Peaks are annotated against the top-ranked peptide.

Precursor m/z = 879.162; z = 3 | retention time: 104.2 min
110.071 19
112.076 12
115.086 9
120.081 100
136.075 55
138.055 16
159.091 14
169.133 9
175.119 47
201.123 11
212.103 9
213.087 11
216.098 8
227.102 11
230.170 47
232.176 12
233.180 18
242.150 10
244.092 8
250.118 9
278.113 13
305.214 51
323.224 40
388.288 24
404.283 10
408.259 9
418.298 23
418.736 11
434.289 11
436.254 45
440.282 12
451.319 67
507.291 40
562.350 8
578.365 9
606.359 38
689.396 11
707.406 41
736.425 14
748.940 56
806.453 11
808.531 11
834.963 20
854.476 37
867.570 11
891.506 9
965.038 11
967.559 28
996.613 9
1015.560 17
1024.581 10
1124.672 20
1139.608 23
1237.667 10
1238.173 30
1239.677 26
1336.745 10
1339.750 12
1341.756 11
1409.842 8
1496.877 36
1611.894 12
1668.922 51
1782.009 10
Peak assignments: 175.12 is y1 +R | 867.57 is y4 +LFK[TMTpro] | 434.29 is y4++ | 996.61 is y5 +E | 1124.67 is y6 +Q | 1409.84 is y9 +TAI | 1496.88 is y10 +S | 748.94 is y10++ | 1611.89 is y11 +N[Deamidated] | 806.45 is y11++ | 1668.92 is y12 +G | 834.96 is y12++ | 1782.01 is y13 +I | 891.51 is y13++ | 965.04 is y14++ +F | 1015.56 is y15++ +T | 436.25 is b1 +[TMTpro]-M | 507.29 is b2 +A | 606.36 is b3 +V | 707.41 is b4 +T | 854.48 is b5 +F | 967.56 is b6 +I | 1024.58 is b7 +G | 1139.61 is b8 +N[Deamidated] | 689.40 is b4-H2O | 408.26 is a1 | 578.37 is a3 | 201.12 is internal-VT | 242.15 is internal-IQ | 120.08 is Imm-F | 305.21 is whole tag
Best hit: [TMTpro]-MAVTFIGN[Deamidated]STAIQELFK[TMTpro]R (confident)
Chemical formula: C107[13C]14H197N25[15N]4O33S | Theoretical neutral mass: 2634.4700 Da | Matched intensity: 57% | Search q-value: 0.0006 | Measured neutral mass: 2634.464 Da | Residues whose order the peaks leave open: T10-I12, L15-K17

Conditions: The biological source of the sample is Homo sapiens. Peptides were generated by digestion with trypsin. Tandem mass spectra were obtained on Orbitrap Exploris 480 by means of HCD fragmentation.